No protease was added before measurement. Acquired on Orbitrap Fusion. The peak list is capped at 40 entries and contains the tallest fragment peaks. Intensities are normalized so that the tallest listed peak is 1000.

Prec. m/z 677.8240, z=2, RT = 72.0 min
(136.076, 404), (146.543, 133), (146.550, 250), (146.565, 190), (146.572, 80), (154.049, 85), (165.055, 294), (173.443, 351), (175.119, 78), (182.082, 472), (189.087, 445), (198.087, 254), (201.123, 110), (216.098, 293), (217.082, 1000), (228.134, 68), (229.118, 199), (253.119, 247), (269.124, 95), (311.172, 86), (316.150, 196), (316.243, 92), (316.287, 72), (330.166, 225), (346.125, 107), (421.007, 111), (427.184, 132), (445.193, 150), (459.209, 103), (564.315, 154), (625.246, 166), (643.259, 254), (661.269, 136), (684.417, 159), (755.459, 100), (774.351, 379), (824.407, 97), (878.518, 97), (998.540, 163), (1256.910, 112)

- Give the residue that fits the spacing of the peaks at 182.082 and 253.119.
  Observed difference: 71.037. Matching residue: alanine (A). Residue mass: 71.037.

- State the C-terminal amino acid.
  Tyrosine, written Y.

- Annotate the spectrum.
  136.076,immonium Y
182.082,y1
189.087,a2
198.087,internal NT-18
201.123,internal EV-28
216.098,internal NT
217.082,b2
228.134,internal IN
229.118,internal EV
253.119,y2
316.150,b3
330.166,internal SEL
346.125,internal ESE
427.184,b4-18
445.193,b4
459.209,internal ESEL
643.259,b6-18
661.269,b6
774.351,b7

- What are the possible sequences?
  1. SEVESELINTAY [almost certain, 99%]

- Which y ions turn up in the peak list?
  y1 and y2.

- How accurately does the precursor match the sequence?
  Theory gives m/z 677.8223; the error is then +2.5 ppm.

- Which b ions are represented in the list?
  b2, b3, b4, b6 and b7.